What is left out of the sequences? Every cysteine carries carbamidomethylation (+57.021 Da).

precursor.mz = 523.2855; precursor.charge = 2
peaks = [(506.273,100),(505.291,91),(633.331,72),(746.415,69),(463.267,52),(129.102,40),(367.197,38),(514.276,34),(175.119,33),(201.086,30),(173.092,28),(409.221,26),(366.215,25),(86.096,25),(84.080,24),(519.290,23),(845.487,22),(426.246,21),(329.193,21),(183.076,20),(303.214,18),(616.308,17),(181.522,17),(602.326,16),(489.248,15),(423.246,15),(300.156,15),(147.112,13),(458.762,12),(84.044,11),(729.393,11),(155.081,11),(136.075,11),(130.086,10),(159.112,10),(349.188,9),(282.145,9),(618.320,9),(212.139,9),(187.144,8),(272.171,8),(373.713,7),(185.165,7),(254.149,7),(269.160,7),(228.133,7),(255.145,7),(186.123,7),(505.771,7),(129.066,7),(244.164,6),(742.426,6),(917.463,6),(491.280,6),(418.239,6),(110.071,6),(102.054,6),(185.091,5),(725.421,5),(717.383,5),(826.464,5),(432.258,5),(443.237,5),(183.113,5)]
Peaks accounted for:
imm E-H2O: 84.04
imm K-NH3: 84.08
imm L/I: 86.10
a1+: 102.05
y1-H2O+: 129.10
y1-NH3+: 130.09
y1+: 147.11
a2+: 173.09
b2-H2O+: 183.08
b2+: 201.09
b3-H2O+: 282.15
b3+: 300.16
y2+: 303.21
y6++: 373.71
y3+: 418.24
y7++: 423.25
y8++: 458.76
parent-H2O++: 514.28
y4+: 519.29
y5-NH3+: 616.31
y5+: 633.33
y6-NH3+: 729.39
y6+: 746.42
y7+: 845.49
Peptide call: EAVLNTDRK, almost certain, 99%
PTMs: none
Error: +0.1 ppm
Intensity explained: 45%
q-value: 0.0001
Protein's organism: Pisum sativum
Precursor neutral mass: 1044.556 Da
Stretches of unproven order: none

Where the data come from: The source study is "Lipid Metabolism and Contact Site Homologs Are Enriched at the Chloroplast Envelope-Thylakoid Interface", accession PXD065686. The sample was prepared from Lathyrus oleraceus. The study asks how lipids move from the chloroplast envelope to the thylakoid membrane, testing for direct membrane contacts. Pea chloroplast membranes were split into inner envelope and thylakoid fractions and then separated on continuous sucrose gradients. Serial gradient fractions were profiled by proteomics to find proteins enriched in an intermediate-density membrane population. Conditions of this sample: material: chloroplast membrane fraction; extract: sucrose gradient membrane fraction, in-gel tryptic digest. Proteins were digested with trypsin. Instrument used: Orbitrap Eclipse.